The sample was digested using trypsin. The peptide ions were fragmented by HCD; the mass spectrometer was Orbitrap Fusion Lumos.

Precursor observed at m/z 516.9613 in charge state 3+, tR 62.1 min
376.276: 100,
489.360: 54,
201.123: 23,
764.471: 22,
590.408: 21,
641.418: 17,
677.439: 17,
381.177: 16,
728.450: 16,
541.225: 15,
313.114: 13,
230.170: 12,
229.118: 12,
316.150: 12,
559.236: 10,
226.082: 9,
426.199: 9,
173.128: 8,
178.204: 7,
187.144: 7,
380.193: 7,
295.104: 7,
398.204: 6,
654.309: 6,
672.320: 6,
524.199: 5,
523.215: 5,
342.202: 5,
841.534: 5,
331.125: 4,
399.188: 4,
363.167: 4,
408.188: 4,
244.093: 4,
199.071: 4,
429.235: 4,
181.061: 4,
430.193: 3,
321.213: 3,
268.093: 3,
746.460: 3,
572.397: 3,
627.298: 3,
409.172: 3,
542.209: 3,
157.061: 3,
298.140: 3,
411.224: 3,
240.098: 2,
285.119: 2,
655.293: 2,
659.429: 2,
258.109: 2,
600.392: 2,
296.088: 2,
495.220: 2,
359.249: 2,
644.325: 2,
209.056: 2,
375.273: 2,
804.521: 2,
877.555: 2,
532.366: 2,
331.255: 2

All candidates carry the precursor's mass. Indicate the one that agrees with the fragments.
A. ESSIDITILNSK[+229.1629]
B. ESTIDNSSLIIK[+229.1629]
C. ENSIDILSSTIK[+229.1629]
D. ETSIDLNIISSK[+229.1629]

The answer is C. Matched ions (b and y): 1 for A, 2 for B, 10 for C and 1 for D.

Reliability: high, 99%
Assigned peaks: 173.13 [internal-SI-CO], 201.12 [internal-SI], 226.08 [b2-H2O], 229.12 [internal-ID], 230.17 [intact tag], 244.09 [b2], 298.14 [internal-SID-H2O], 313.11 [b3-H2O], 316.15 [internal-SID], 331.13 [b3], 342.20 [internal-IDI], 359.25 [y1-NH3], 376.28 [y1], 426.20 [b4-H2O], 429.24 [internal-SIDI], 430.19 [internal-NSID], 489.36 [y2], 541.23 [b5-H2O], 542.21 [b5-NH3], 559.24 [b5], 572.40 [y3-H2O], 590.41 [y3], 644.33 [a6], 654.31 [b6-H2O], 655.29 [b6-NH3], 659.43 [y4-H2O], 672.32 [b6], 677.44 [y4], 746.46 [y5-H2O], 764.47 [y5], 877.56 [y6]